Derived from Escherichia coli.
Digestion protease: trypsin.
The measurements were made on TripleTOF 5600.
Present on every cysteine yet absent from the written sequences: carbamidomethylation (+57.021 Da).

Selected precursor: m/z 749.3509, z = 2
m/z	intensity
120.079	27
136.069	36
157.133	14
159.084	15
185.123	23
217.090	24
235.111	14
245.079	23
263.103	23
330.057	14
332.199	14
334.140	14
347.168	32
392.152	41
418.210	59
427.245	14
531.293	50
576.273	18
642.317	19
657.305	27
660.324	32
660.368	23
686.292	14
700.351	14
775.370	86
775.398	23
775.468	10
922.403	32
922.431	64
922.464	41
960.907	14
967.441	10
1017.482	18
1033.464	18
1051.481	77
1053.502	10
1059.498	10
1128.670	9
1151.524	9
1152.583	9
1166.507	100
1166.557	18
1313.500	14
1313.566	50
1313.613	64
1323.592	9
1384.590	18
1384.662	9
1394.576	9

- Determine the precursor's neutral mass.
  1496.687 Da, calculated as (m/z − 1.00728) × 2.

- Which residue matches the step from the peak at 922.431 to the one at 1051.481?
  Measured gap 129.050 versus residue mass 129.043: a match to glutamate (E).

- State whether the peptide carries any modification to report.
  Modifications to report: none.

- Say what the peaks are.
  347.17 y3+ +GDR, 418.21 y4+ +A, 531.29 y5+ +L, 660.32 y6+ +E, 775.37 y7+ +D, 922.43 y8+ +F, 1051.48 y9+ +E, 1166.51 y10+ +D, 1313.57 y11+ +F, 1384.59 y12+ +A, 332.20 b3+ +LAF, 576.27 b5+ +DE, 1151.52 b10+, 1323.59 b12+ +GD, 642.32 y6-H2O+, 1033.46 y9-H2O+, 157.13 a2+, 235.11 int(FD-CO), 245.08 int(DE), 263.10 int(FD), 334.14 int(AFD), 120.08 imm. F

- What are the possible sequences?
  {"LAFDEFDELAGDR": "very strong, 99%"}

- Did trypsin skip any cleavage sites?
  Zero.

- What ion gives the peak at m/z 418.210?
  You are looking at y4+ at m/z 418.210, which corresponds to the last 4 residues (AGDR), charge 1+.

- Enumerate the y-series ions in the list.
  y3, y4, y5, y6, y7, y8, y9, y10, y11 and y12.